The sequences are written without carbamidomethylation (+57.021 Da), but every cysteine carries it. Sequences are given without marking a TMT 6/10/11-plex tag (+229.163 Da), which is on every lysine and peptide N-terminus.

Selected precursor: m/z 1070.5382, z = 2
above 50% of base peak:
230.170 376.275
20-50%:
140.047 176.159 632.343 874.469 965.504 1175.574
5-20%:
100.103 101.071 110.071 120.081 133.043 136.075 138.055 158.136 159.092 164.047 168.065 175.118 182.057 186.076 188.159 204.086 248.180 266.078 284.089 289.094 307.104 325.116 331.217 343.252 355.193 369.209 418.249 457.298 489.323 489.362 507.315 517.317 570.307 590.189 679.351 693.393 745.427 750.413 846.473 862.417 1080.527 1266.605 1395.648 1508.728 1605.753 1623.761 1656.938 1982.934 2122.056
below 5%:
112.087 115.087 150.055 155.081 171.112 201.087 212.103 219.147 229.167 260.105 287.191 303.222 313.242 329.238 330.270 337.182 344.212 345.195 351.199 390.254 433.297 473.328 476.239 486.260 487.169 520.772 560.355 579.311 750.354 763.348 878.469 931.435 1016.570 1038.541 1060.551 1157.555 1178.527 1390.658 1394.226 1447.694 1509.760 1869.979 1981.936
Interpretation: TSVDLEWDSQGWMK
Probability: 99%
Monoisotopic mass: 2139.0712 Da; Backbone bonds with an ion: 13 of 13; Organism: Nematostella vectensis; Neutral mass: 2139.062 Da; Residues whose order the peaks leave open: none
Fragment ions:
intact tag 230.170
y1+ 376.275
b4+ 632.343
y6+ 965.504
b6+ 874.469
b8+ 1175.574
y2+ 507.315
y4+ 750.413
b1+ 331.217
b2+ 418.249
y8+ 1266.605
b5+ 745.427
immonium W 159.092
y10+ 1508.728
y3+ 693.393
a3+ 489.323
a6+ 846.473
y7+ 1080.527
y9+ 1395.648
y11+ 1623.761
b3+ 517.317
y11-H2O+ 1605.753
immonium Q 101.071
b10+ 1390.658
a1+ 303.222
a2+ 390.254
b7+ 1060.551
y5+ 878.469
b11+ 1447.694
b8-H2O+ 1157.555

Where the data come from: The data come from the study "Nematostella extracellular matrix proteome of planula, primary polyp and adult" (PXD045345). Organism of origin: Nematostella vectensis. The sample: material: decellularized mesoglea (extracellular matrix). The proteins underwent trypsin digestion. Instrument of acquisition: Q Exactive.